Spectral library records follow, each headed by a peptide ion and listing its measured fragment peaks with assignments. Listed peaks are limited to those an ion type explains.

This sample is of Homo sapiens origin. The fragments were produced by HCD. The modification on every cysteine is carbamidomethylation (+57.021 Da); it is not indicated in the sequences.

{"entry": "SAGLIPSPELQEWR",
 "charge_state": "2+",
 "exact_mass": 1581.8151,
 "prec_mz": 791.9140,
 "peaks": {"131.081": [2, "a2"], "143.118": [7, "int GL-CO"], "157.097": [3, "int PS-CO"], "159.076": [7, "b2"], "159.091": [3, "imm. W"], "171.112": [3, "int GL"], "175.119": [7, "y1"], "185.091": [4, "int PS"], "199.107": [3, "int PE-CO"], "216.097": [43, "b3"], "227.102": [5, "int PE"], "242.149": [2, "int LQ"], "301.186": [38, "a4"], "311.170": [7, "b4-H2O"], "329.181": [40, "b4"], "361.197": [8, "y2"], "414.270": [7, "a5"], "442.266": [4, "b5"], "479.242": [9, "y7²⁺"], "731.382": [6, "y5"], "940.447": [2, "y7-NH3"], "957.475": [9, "y7"], "1044.512": [5, "y8"], "1124.535": [5, "y9-NH3"], "1141.560": [100, "y9"], "1254.646": [7, "y10"]}}
Chance of being right: 99%

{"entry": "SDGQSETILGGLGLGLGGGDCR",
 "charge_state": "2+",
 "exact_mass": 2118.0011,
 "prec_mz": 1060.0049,
 "peaks": {"175.119": [11, "y1"], "186.087": [7, "int GQ"], "203.066": [12, "b2"], "335.148": [60, "y2"], "388.145": [13, "b4"], "564.212": [3, "y5"], "586.209": [3, "b6-H2O"], "604.212": [7, "b6"], "621.241": [23, "y6"], "687.258": [10, "b7-H2O"], "734.317": [4, "y7"], "773.329": [3, "y8-H2O"], "791.342": [35, "y8"], "800.347": [9, "b8-H2O"], "904.429": [9, "y9"], "961.448": [37, "y10"], "1074.532": [9, "y11"], "1131.552": [27, "y12"], "1188.576": [100, "y13"], "1301.659": [81, "y14"], "1414.745": [19, "y15"], "1515.797": [23, "y16"], "1644.839": [4, "y17"], "1731.881": [13, "y18"]}}
Chance of being right: 99%

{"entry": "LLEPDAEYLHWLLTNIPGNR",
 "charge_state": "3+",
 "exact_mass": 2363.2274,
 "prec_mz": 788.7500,
 "peaks": {"175.119": [28, "y1"], "199.180": [100, "a2"], "227.175": [66, "b2"], "243.134": [15, "int LE"], "289.161": [11, "y2"], "443.235": [63, "y4"], "556.319": [10, "y5"], "670.357": [12, "y6"], "771.405": [51, "y7"], "979.576": [20, "y9-H2O"], "997.578": [29, "y9"], "1005.013": [27, "y17²⁺"], "1005.517": [44, "y17²⁺ isotope"], "1060.535": [10, "y18-H2O²⁺"], "1183.660": [29, "y10"], "1320.716": [26, "y11"]}}
Chance of being right: 99%